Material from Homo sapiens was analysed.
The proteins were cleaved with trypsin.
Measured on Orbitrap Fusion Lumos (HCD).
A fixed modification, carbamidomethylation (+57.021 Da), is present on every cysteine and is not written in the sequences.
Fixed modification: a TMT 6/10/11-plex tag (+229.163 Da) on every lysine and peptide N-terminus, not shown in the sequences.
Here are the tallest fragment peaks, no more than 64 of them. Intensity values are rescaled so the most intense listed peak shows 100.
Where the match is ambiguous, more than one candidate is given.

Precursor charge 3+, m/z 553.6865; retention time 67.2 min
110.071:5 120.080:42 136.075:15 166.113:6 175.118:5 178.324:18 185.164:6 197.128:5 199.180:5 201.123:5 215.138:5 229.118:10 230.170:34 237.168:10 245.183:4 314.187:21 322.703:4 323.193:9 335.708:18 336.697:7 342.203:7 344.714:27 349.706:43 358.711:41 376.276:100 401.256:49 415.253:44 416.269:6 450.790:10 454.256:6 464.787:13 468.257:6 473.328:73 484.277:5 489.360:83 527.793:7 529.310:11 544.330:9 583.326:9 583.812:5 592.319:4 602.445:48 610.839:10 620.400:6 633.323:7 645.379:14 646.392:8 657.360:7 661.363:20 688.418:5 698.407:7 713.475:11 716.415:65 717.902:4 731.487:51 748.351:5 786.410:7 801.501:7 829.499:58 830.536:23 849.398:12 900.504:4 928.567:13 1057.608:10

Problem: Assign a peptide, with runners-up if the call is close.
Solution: EFPLLLDIIK
Confidence: 95%

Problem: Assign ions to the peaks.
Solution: imm(F) at 120.080; intact tag at 230.170; y2++ at 245.183; internal LLD at 342.203; y1 at 376.276; y2 at 489.360; y3 at 602.445; a4 at 688.418; b4-H2O at 698.407; b4 at 716.415; a5 at 801.501; b5 at 829.499; b7 at 1057.608

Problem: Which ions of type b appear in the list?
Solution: b4, b5 and b7.